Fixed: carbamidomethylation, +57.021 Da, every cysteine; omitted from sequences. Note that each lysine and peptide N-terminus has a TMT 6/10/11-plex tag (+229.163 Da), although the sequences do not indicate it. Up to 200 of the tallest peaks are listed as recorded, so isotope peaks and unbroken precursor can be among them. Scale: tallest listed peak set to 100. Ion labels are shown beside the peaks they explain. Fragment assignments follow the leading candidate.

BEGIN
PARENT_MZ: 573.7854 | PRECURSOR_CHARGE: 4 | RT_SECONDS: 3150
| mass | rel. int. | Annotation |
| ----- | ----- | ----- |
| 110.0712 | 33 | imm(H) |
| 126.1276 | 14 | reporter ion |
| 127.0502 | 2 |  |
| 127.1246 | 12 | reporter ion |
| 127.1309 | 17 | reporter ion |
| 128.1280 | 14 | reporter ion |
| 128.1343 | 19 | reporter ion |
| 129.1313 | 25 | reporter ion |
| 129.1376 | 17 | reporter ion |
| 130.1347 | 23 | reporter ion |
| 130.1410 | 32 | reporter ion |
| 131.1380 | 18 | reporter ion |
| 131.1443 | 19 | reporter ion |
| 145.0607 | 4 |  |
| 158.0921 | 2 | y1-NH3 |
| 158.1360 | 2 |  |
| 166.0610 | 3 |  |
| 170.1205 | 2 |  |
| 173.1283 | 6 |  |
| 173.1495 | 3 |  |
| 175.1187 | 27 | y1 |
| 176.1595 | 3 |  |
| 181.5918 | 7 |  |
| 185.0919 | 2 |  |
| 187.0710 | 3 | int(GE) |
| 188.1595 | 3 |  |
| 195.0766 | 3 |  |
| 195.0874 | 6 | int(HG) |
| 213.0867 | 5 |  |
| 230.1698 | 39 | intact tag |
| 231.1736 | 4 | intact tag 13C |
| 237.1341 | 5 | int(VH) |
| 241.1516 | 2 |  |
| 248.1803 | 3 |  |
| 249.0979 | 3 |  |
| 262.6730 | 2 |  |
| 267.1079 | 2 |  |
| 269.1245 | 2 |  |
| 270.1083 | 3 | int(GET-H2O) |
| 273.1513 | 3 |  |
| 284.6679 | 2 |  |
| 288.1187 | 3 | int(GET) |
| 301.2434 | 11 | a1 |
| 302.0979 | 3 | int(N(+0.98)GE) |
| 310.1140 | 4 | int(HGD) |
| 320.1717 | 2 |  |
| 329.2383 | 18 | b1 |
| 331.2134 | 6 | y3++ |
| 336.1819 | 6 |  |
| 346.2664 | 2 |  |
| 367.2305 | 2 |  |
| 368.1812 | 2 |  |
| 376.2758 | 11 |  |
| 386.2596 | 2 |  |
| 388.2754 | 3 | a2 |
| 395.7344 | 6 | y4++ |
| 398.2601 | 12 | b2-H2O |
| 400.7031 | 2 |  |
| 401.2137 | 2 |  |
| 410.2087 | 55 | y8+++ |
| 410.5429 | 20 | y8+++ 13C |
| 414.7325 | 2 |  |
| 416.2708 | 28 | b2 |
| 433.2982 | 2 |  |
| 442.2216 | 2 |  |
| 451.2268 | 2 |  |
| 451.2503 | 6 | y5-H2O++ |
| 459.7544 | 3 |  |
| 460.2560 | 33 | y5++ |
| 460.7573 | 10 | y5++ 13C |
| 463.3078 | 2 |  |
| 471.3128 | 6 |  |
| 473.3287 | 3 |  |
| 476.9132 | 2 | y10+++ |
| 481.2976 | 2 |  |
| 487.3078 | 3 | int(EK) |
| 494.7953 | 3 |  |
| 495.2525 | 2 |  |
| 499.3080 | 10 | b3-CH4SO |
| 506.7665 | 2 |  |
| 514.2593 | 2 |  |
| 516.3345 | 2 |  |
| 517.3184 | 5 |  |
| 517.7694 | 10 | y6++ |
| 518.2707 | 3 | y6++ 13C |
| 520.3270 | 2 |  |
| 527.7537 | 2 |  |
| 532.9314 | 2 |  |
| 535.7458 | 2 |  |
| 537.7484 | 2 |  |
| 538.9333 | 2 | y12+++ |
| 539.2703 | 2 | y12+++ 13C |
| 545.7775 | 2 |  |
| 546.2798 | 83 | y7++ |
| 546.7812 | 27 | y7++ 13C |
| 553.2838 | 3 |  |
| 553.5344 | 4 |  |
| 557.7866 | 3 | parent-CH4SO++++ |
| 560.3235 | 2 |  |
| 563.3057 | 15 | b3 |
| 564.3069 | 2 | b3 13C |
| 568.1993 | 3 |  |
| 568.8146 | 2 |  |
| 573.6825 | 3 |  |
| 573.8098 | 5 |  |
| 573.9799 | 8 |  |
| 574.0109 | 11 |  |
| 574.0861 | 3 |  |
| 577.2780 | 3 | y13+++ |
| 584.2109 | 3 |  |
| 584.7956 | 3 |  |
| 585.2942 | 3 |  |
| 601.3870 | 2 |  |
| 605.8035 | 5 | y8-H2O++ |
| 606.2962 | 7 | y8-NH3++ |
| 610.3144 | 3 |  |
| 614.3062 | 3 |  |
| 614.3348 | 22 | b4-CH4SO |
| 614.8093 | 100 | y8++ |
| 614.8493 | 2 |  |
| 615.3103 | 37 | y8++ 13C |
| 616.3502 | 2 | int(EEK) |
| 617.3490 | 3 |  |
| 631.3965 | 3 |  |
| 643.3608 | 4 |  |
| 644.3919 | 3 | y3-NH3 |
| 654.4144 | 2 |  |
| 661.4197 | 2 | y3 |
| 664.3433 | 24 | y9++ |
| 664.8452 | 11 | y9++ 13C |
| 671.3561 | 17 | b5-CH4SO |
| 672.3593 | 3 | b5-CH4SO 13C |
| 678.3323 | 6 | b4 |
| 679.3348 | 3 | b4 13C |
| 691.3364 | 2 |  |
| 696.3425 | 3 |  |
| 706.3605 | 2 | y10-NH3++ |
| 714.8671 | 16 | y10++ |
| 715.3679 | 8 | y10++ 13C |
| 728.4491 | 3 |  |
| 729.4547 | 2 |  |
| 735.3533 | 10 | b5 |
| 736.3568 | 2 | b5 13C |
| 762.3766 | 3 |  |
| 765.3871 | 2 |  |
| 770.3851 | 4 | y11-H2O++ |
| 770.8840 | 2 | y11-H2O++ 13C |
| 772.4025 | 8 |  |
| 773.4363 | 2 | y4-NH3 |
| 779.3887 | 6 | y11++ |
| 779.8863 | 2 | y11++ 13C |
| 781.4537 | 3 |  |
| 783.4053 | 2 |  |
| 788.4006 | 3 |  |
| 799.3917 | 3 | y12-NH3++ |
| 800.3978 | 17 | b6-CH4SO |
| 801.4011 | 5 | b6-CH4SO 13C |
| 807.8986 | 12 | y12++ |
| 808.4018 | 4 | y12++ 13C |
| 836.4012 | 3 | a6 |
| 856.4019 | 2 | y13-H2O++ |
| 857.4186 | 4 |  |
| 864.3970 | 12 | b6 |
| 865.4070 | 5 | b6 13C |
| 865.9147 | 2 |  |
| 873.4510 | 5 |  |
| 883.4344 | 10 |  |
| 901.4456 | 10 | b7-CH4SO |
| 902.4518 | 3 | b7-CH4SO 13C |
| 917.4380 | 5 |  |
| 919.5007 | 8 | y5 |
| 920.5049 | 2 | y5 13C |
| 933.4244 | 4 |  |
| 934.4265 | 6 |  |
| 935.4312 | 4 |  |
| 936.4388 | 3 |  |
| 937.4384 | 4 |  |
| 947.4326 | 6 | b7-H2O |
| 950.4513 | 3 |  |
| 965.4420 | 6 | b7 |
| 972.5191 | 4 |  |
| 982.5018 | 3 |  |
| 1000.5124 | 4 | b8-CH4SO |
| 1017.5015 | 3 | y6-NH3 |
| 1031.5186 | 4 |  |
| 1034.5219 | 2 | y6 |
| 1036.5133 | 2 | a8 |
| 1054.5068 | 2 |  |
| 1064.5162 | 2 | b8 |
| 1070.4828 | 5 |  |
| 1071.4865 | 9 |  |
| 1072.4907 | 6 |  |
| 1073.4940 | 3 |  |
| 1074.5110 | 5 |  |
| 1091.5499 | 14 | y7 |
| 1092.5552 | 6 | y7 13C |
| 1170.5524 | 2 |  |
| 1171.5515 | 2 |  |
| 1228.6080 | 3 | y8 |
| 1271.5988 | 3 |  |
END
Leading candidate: VSM(+15.99)N(+0.98)GETVHGDEEKER (confidence 99%)
Modified residues: oxidation on M3 and deamidation on N4; Calculated monoisotopic mass: 2291.1105 Da; Precursor mass error: +0.9 ppm; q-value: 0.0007; Order not fixed by the main ion series: K14-E15

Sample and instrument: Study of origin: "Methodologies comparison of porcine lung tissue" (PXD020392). Taxon: Sus scrofa domesticus. Conditions of this sample: material: lung tissue; tmt mix: control and hydrogen sulfide inhalation lung samples; fraction: fraction 4. Cleavage enzyme: trypsin. Instrument: Orbitrap Fusion Lumos; fragmentation: HCD.